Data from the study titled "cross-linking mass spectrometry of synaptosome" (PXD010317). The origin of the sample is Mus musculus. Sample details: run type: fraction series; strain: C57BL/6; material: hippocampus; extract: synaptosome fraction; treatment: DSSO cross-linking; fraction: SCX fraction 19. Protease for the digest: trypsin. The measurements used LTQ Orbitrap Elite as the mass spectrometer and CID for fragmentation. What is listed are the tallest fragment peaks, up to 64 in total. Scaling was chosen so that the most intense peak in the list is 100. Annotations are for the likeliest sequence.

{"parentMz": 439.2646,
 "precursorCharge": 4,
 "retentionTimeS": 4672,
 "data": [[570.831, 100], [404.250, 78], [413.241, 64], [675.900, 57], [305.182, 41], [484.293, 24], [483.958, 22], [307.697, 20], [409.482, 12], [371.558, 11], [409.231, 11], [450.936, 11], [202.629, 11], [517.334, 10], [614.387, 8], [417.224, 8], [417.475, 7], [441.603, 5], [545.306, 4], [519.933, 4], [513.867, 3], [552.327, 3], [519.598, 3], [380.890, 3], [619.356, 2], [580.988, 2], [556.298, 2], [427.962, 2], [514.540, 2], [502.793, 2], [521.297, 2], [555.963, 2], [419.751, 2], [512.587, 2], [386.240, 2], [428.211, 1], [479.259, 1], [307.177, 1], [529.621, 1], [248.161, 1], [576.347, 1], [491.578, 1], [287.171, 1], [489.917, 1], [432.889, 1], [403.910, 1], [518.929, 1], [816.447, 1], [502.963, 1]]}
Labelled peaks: 248.161: y2 +TK, 305.182: y3 +G, 404.250: y4 +V, 202.629: y4++, 517.334: y5 +I, 614.387: y6 +P, 307.697: y6++, 816.447: b7, 521.297: b9++ +KP, 570.831: b10++ +V, 380.890: b10+++, 619.356: b11++ +P, 413.241: b11+++, 675.900: b12++ +I, 450.936: b12+++, 483.958: b13+++ +V, 502.963: b14+++ +G, 287.171: y3-H2O, 386.240: y4-H2O, 484.293: b13+++ isotope
Candidate sequences: {"LRSVSC[Carbamidomethyl]LKPVPIVGTK": "90%"}
Precursor error: +0.5 ppm
Share of listed intensity explained: 82%
Bond coverage: 7 of 15
Organism: Mus musculus
Observed mass: 1753.029 Da
Order taken from the database: L1-L7, K8-P9, T15-K16